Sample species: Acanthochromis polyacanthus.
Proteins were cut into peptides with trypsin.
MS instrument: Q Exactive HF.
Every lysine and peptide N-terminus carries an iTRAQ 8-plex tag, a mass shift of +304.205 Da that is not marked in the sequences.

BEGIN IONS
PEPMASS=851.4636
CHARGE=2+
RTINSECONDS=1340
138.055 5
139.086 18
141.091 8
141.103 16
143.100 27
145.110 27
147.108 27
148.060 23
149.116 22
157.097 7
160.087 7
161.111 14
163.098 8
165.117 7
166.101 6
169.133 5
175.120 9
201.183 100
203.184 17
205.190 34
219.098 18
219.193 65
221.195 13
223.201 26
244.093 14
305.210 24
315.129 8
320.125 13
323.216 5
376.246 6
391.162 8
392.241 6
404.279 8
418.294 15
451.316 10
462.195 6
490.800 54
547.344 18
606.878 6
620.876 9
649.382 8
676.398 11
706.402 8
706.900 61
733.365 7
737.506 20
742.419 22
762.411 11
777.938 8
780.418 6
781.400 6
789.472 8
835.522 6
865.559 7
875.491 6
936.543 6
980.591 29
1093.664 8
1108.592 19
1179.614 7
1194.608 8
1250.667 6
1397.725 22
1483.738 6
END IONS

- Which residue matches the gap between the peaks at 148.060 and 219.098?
  For a gap of 71.038, the match is alanine (A), with residue mass 71.037.

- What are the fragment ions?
  y1: 148.060
y2: 219.098
int GDA: 244.093
tag ion: 305.210
int GDAA: 315.129
int FGD: 320.125
b5²⁺: 620.876
b6²⁺: 649.382
b7²⁺: 706.900
b1: 737.506
b8²⁺: 742.419
b9²⁺: 777.938
b2: 865.559
b3: 980.591
b4: 1093.664

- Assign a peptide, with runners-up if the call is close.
  KQDIFGDAAE
P(correct): 99%

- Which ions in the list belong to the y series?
  y1 and y2.

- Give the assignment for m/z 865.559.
  Peak m/z 865.559 -> b2: the first 2 residues (KQ), charge 1+.